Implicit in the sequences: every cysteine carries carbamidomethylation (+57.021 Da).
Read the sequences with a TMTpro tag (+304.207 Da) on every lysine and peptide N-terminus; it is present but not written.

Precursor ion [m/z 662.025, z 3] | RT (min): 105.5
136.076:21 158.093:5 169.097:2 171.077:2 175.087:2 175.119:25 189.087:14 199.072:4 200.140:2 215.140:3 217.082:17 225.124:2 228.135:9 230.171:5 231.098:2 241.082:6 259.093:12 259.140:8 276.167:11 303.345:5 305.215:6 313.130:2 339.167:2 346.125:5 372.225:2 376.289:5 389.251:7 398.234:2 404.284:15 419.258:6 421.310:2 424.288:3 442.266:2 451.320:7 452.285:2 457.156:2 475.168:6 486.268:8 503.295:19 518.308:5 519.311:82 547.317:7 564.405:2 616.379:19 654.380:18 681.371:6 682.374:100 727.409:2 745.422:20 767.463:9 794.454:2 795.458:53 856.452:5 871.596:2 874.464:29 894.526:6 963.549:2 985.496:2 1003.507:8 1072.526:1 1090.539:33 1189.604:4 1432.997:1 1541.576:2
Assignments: 175.119 y1 | 276.167 y2 | 389.251 y3 | 503.295 y4 | 616.379 y5 | 745.422 y6 | 874.464 y7 | 1003.507 y8 | 1090.539 y9 | 1189.604 y10 | 404.284 b1 | 519.311 b2 | 682.374 b3 | 795.458 b4 | 894.526 b5 | 158.093 y1-NH3 | 259.140 y2-NH3 | 372.225 y3-NH3 | 486.268 y4-NH3 | 727.409 y6-H2O | 856.452 y7-H2O | 985.496 y8-H2O | 1072.526 y9-H2O | 963.549 b6-H2O | 376.289 a1 | 654.380 a3 | 767.463 a4 | 189.087 int SE-CO | 199.072 int SE-H2O | 200.140 int IN-CO | 215.140 int LT | 217.082 int SE | 228.135 int IN | 231.098 int EE-CO | 241.082 int EE-H2O | 259.093 int EE | 346.125 int SEE | 442.266 int INLT | 475.168 int SEEE | 136.076 Imm-Y | 305.215 whole tag
Best candidate: VDYLVSEEEINLTR, 99%
Mods: only the fixed ones
Elemental formula: C81[13C]7H143N19[15N]2O30
Theoretical neutral mass: 1983.0485 Da
Intensity explained: 89%
Bonds covered: 13 of 13
Protein: Synaptojanin-2-binding protein (Synj2bp, Q9WVJ4)
Residues: 5-18
Taxon: Rattus norvegicus
Residues whose order the peaks leave open: none

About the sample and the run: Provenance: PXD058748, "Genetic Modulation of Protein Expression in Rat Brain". Species: Rattus norvegicus. Recorded for this sample: material: whole brain. Peptides were generated by digestion with trypsin. Acquisition details: instrument Orbitrap Fusion, fragmentation HCD.